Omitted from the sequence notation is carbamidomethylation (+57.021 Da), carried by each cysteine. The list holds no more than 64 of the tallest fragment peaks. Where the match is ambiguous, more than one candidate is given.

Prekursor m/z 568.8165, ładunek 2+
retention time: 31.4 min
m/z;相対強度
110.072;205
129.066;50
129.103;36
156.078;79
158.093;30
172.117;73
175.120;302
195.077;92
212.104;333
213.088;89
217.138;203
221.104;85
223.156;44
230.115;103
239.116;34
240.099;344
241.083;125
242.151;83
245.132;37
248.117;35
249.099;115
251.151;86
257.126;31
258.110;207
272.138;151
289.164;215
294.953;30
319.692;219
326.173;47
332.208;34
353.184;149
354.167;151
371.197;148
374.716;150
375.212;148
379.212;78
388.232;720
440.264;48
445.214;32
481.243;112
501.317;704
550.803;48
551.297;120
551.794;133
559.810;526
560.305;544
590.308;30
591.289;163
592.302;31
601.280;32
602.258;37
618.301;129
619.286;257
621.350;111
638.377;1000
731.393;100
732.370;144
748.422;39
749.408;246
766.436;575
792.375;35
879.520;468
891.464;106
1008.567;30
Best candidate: QEIQHIVNR - 0.99
Molecular formula: C48H81N17O15; Precursor mass error: +7.6 ppm; Intensity explained: 76%; Bonds covered: 8 of 8; Taxon: Homo sapiens; Observed mass: 1135.618 Da
Interpreted peaks: y5 (638.377); y3 (388.232); y4 (501.317); y6 (766.436); p-NH3^2+ (560.305); p-H2O^2+ (559.810); y7 (879.520); b2-H2O (240.099); y1 (175.120); b5-NH3 (619.286); y5^2+ (319.692); y2 (289.164); b2 (258.110); immonium H (110.072); b3-NH3 (354.167); y2-NH3 (272.138); b3-H2O (353.184); b3 (371.197); y6-NH3^2+ (375.212); b6-NH3 (732.370); b5-H2O (618.301); b2-NH3 (241.083); b4-H2O (481.243); y5-NH3 (621.350); a2 (230.115); b6-H2O (731.393); internal HI (251.151); internal IQ (242.151); internal IQH (379.212); y7^2+ (440.264); internal HI-CO (223.156); y8 (1008.567); y1-NH3 (158.093)

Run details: This one is from Homo sapiens. Fragmentation was carried out by HCD.